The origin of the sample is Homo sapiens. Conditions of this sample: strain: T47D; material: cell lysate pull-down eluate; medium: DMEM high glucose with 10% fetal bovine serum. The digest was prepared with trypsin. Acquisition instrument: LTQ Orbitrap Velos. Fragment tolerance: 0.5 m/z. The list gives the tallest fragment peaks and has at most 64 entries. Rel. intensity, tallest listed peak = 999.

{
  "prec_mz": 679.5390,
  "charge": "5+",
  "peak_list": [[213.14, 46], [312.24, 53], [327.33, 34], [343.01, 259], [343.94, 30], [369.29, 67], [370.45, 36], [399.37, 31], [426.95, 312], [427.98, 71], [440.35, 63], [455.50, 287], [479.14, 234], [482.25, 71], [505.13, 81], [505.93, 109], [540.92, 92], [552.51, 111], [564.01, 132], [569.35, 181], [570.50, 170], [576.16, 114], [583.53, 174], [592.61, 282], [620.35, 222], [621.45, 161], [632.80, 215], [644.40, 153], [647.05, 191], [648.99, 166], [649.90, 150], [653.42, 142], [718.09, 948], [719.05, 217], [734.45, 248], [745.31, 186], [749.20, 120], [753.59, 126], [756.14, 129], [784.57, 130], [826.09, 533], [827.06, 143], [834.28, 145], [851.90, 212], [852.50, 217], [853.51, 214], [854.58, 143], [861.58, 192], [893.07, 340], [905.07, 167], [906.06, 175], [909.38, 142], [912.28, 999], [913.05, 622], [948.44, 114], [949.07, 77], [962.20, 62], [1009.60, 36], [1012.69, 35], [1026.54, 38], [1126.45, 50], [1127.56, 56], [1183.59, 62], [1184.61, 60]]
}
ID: EEASTSLPTKPTQGASSASEPQEAPPKPAEDKK
Probability correct: 0.90
Monoisotopic mass: 3392.6583 Da | Precursor error: +0.1 ppm | Explained intensity: 25% | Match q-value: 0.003 | Protein: Putative lipid scramblase CLPTM1 (CLPTM1, O96005) | Position in protein: 635-667 | Species: Homo sapiens | Measured neutral mass: 3392.659 Da | Order taken from the database: E1-L7, P8-Q13, G14-A15, S19-E23, P26-K33
Matched peaks:
y8	912.28
y9	1009.60
y10(2+)	540.92
y15(2+)	826.09
y16(2+)	861.58
y17(2+)	905.07
y18(2+)	948.44
y18(3+)	632.80
y20(2+)	1012.69
y26(3+)	893.07
b3-H2O	312.24
b10-H2O	1026.54